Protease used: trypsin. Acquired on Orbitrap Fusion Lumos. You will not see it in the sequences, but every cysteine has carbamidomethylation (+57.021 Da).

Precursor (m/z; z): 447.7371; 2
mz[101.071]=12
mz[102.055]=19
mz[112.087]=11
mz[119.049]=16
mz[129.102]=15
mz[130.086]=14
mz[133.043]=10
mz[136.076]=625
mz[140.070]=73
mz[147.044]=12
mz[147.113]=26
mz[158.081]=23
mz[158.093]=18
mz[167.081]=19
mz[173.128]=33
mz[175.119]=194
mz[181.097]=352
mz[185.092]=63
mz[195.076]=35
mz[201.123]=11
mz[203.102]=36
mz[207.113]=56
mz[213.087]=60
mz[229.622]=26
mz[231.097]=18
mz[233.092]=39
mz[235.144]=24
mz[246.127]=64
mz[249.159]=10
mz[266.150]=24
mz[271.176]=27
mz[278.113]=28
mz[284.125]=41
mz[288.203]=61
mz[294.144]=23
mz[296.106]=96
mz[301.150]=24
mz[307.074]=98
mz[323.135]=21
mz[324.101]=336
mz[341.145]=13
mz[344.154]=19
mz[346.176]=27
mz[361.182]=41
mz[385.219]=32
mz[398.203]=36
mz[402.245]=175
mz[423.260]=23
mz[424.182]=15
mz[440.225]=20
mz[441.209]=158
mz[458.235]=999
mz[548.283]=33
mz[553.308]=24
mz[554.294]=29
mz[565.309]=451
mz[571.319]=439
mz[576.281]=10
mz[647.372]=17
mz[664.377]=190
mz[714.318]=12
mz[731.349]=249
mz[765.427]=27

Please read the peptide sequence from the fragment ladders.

The precursor at m/z 447.7371 with charge 2+ has a neutral mass of 893.460 Da.

y series, reading in from the C-terminus, initial value water plus a proton (19.018):
y1 175.119: +156.101 = R
y2 288.203: +113.084 = L/I
y3 402.245: +114.042 = N
y4 565.309: +163.064 = Y
y5 664.377: +99.068 = V
y6 765.427: +101.050 = T
Mass difference, last y ion to MH+: 129.04 = E

The match is the peptide ETVYNLR. Its calculated mass is 893.461 Da. The mass differences alone cannot distinguish L from I.

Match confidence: confident, 99%
Ion assignments: 102.06 = a1 | 112.09 = Imm-R-NH3 | 136.08 = Imm-Y | 158.09 = y1-NH3 | 175.12 = y1 | 203.10 = a2 | 213.09 = b2-H2O | 231.10 = b2 | 271.18 = y2-NH3 | 288.20 = y2 | 385.22 = y3-NH3 | 402.25 = y3 | 548.28 = y4-NH3 | 565.31 = y4 | 664.38 = y5 | 765.43 = y6